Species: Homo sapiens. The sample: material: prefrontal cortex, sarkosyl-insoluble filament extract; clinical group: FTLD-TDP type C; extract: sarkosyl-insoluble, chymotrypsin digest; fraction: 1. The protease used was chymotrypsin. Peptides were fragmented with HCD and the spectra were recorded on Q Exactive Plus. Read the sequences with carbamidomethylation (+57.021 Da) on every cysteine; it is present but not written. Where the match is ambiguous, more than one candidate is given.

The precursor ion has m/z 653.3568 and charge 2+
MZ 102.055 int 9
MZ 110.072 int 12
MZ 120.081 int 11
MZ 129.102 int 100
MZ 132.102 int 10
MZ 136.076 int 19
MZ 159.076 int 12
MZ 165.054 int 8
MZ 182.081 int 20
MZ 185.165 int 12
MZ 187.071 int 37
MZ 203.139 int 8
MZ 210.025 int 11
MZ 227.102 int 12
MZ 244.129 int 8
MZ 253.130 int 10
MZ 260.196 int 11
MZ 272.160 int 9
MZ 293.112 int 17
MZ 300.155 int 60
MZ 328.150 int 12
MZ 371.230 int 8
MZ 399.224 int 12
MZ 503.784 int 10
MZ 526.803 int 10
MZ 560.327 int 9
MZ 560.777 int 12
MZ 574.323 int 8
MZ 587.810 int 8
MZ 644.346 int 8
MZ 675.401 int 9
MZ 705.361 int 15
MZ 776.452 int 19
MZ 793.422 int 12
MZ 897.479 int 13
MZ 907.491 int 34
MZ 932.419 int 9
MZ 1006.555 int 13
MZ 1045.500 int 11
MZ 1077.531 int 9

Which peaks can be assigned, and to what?
y1 +L = 132.102; y2 +A = 203.139; y6 = 675.401; y7 +T = 776.452; y8 +M = 907.491; y9 +V = 1006.555; y9^2 = 503.784; y10^2 +L = 560.327; b2 +GE = 187.071; b3 +L = 300.155; b4 +V = 399.224; b11^2 = 587.810; a2 = 159.076; a3 = 272.160; a4 = 371.230; parent-18^2 = 644.346; imm E = 102.055

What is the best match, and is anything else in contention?
* GELVMTKESKAL 0.99

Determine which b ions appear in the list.
b2, b3, b4 and b11.